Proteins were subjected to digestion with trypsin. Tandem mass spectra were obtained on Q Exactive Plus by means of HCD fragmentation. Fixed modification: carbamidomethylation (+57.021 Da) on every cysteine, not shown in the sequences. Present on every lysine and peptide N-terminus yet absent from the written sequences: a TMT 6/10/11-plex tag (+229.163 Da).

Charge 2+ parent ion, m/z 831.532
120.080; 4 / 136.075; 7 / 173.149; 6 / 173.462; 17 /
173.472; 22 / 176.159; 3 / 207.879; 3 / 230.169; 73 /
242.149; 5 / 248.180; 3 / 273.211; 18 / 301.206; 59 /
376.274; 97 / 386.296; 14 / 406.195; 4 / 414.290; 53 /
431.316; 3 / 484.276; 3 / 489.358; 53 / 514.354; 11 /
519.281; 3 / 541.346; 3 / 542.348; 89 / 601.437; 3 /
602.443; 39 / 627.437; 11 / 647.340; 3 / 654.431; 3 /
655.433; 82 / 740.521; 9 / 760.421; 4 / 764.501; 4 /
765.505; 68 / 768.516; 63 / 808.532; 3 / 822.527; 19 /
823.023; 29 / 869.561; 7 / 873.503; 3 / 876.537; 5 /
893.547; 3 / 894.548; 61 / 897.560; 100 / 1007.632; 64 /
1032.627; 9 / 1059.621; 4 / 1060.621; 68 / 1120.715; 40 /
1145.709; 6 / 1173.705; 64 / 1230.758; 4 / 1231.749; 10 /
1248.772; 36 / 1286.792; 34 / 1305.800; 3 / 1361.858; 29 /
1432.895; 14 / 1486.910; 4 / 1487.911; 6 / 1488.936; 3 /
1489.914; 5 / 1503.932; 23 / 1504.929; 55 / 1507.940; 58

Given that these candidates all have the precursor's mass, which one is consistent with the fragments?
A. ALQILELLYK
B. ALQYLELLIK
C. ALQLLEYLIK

C, namely ALQLLEYLIK. Matched fragment ions of the b and y series: 14 for A, 12 for B and 18 for C.

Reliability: high, 99%
Fragment matches: [(136.075, "Imm-Y"), (230.169, "tag ion"), (242.149, "int. LQ"), (273.211, "a1"), (301.206, "b1"), (376.274, "y1"), (386.296, "a2"), (406.195, "int. LEY"), (414.290, "b2"), (484.276, "int. QLLE"), (489.358, "y2"), (514.354, "a3"), (519.281, "int. LLEY"), (542.348, "b3"), (602.443, "y3"), (627.437, "a4"), (655.433, "b4"), (740.521, "a5"), (765.505, "y4"), (768.516, "b5"), (822.527, "parent-H2O++"), (823.023, "parent-NH3++"), (869.561, "a6"), (876.537, "y5-H2O"), (894.548, "y5"), (897.560, "b6"), (1007.632, "y6"), (1032.627, "a7"), (1060.621, "b7"), (1120.715, "y7"), (1145.709, "a8"), (1173.705, "b8"), (1230.758, "y8-H2O"), (1231.749, "y8-NH3"), (1248.772, "y8"), (1286.792, "b9"), (1361.858, "y9")]